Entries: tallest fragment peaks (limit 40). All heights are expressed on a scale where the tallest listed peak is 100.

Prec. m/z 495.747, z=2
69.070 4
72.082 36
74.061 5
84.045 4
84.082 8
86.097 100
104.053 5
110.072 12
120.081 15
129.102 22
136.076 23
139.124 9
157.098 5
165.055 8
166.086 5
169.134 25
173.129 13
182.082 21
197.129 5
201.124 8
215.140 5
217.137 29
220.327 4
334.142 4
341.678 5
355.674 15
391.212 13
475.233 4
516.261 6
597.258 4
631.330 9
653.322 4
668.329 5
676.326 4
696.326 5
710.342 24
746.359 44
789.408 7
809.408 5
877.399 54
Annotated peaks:
72.082,Imm-V
86.097,Imm-L/I
104.053,Imm-M
110.072,Imm-H
129.102,GV-CO internal
136.076,Imm-Y
157.098,GV internal
182.082,y1
217.137,a2
355.674,b6 2+
475.233,y4
516.261,b4
631.330,y5
653.322,b5
710.342,b6
746.359,y6
809.408,b7
877.399,y7
Proposed peptides: {"IMDRHGVY": 0.99}
Molecular formula: C43H67N13O12S
Theoretical neutral mass: 989.4753 Da
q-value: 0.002
Source protein: E3 ubiquitin-protein ligase TRIM63 (TRIM63, Q969Q1)
Species: Homo sapiens
Measured neutral mass: 989.479 Da
Order not shown by the fragments: none

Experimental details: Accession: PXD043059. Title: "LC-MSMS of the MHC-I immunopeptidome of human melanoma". Sample origin: Homo sapiens. Recorded for this sample: extract: MHC class I immunoprecipitated peptides. The peptides were analyzed without enzymatic digestion. Acquired on orbitrap.